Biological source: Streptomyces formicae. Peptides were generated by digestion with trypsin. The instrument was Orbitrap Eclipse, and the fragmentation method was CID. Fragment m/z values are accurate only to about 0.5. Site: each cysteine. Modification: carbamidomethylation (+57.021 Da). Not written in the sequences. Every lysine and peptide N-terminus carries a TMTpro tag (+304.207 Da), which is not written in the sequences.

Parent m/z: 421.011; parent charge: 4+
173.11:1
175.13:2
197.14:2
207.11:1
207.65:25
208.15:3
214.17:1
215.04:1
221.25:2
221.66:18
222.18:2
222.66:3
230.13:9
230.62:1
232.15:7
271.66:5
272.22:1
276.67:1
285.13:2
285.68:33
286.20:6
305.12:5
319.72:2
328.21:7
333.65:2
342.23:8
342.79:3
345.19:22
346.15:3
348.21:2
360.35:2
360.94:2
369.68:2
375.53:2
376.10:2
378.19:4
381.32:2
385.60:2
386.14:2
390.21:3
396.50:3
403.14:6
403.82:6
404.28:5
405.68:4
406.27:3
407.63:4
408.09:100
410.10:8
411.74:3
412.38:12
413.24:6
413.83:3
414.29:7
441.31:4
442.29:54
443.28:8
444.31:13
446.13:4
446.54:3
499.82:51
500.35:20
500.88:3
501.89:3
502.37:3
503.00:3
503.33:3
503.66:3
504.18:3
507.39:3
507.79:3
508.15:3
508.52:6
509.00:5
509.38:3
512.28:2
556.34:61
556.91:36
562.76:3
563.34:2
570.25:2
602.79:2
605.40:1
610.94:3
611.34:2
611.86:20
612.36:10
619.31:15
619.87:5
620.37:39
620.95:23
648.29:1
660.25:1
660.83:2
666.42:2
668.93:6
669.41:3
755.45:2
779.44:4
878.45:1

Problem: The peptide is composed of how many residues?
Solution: 12 residues in total.

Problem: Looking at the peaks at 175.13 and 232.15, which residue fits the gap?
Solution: Here the gap is 57.02, a match for glycine (G) with its residue mass of 57.02.

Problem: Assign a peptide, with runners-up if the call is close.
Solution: HQISRPTLVLGR
Chance of being right: 99%

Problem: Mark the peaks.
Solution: 175.13 y1, 232.15 y2, 345.19 y3, 444.31 y4, 755.45 y7, 499.82 y9++, 556.34 y10++, 620.37 y11++, 442.29 b1, 221.66 b1++, 570.25 b2, 285.68 b2++, 619.31 b8++, 668.93 b9++, 611.86 y11-NH3++ or y11-H2O++, 443.28 b1 M+1

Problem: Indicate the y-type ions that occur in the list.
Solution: y1, y2, y3, y4, y7, y9, y10 and y11.

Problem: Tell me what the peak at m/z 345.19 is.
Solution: m/z 345.19 = y3; the last 3 residues (LGR), charge 1+.

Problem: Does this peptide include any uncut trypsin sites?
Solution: No missed sites.